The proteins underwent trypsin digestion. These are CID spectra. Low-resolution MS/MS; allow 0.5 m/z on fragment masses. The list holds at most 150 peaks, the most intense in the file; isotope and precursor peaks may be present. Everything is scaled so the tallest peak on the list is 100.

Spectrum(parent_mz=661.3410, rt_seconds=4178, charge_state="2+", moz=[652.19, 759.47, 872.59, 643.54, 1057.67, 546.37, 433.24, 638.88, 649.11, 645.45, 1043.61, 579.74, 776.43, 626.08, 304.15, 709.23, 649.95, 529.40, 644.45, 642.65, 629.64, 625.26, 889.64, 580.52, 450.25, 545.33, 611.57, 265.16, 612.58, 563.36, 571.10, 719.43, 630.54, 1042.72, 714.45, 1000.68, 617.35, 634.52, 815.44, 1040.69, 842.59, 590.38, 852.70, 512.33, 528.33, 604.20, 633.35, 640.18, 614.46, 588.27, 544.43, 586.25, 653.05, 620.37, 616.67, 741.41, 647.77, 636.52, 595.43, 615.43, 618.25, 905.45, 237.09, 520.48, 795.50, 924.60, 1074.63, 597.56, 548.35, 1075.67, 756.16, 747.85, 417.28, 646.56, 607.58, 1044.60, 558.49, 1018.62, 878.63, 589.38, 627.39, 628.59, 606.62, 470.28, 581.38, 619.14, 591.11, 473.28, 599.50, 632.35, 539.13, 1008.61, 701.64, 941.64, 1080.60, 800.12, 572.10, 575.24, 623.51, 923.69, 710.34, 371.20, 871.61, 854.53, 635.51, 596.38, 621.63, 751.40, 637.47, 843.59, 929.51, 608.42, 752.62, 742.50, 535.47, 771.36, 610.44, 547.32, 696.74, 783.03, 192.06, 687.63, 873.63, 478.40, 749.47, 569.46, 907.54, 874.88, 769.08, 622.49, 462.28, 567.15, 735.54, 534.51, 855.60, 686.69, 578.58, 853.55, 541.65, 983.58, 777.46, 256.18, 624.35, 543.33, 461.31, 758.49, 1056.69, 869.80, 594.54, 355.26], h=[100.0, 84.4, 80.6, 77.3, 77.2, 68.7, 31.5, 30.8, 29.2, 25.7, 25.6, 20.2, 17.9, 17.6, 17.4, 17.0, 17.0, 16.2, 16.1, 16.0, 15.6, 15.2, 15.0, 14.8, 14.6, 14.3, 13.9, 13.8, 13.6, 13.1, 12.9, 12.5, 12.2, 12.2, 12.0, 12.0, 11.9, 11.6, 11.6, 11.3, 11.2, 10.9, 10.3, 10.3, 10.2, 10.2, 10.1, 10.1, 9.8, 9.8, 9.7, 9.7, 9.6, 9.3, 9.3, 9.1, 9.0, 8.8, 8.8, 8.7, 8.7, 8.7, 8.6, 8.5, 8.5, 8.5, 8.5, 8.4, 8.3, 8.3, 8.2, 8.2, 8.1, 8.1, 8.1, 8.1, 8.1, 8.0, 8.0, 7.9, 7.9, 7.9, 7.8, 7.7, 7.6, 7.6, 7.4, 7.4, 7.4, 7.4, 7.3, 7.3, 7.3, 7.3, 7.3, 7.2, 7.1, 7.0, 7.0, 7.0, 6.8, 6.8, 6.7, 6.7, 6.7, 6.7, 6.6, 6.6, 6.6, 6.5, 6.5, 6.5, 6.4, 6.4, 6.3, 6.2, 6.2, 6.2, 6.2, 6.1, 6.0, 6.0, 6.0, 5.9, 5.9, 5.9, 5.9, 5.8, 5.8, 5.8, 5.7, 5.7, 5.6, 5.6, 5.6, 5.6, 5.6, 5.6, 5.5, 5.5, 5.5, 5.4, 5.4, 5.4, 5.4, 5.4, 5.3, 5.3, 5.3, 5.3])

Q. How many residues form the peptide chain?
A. It contains 11 residues.

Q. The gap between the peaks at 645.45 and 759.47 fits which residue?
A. That is a gap of 114.02, so it matches asparagine (N) (residue mass 114.04).

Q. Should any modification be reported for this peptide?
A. None to report.

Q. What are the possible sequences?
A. YTGQLNVLEER
Posterior probability: 0.99
Other candidates: none close

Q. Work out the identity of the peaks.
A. 265.16 [b2], 304.15 [b3-H2O or y2], 433.24 [y3], 450.25 [b4], 528.33 [y4-H2O], 529.40 [y9 2+ or y4-NH3], 545.33 [b5-H2O], 546.37 [y4], 547.32 [y4 isotope], 563.36 [b5], 627.39 [y5-H2O], 645.45 [y5], 646.56 [y5 isotope], 652.19 [parent-H2O 2+], 741.41 [y6-H2O], 758.49 [b7-H2O], 759.47 [y6], 776.43 [b7], 777.46 [b7 isotope], 854.53 [y7-H2O], 871.61 [b8-H2O], 872.59 [y7], 873.63 [y7 isotope], 889.64 [b8], 983.58 [y8-NH3], 1000.68 [y8], 1018.62 [b9], 1057.67 [y9]

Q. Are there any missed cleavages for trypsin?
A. None present.

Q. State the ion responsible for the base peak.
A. What appears at m/z 652.19 is parent-H2O 2+, namely the whole peptide after loss of water.

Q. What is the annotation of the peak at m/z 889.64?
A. The signal at m/z 889.64 is annotated b8: the first 8 residues (YTGQLNVL), charge 1+.